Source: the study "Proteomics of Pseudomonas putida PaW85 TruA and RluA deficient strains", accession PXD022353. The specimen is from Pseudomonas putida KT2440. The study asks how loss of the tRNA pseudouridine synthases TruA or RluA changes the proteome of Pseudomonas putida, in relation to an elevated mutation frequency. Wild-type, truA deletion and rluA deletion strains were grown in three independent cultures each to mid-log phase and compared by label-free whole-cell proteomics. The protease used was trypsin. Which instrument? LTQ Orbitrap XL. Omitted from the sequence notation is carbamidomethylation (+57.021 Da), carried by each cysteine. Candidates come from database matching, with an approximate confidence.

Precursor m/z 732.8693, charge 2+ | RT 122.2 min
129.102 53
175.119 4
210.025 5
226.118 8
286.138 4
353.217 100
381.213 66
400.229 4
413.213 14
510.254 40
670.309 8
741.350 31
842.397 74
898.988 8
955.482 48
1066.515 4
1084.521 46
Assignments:
| m/z | ion |
|---|---|
| 129.102 | y(1)-H2O |
| 286.138 | GVE internal |
| 353.217 | a(4) |
| 381.213 | b(4) |
| 413.213 | y(3) |
| 510.254 | b(5) |
| 670.309 | y(5) |
| 741.350 | y(6) |
| 842.397 | y(7) |
| 955.482 | y(8) |
| 1066.515 | y(9)-H2O |
| 1084.521 | y(9) |
Top hit: (pyro)-QLGVELTAEQHEK
How sure: 0.99
PTMs: cyclisation to pyroglutamate on the N-terminus | Elemental formula: C63H101N17O23 | Bonds covered: 6 of 12 | Stretches of unproven order: Q1-V4, E9-Q10, H11-K13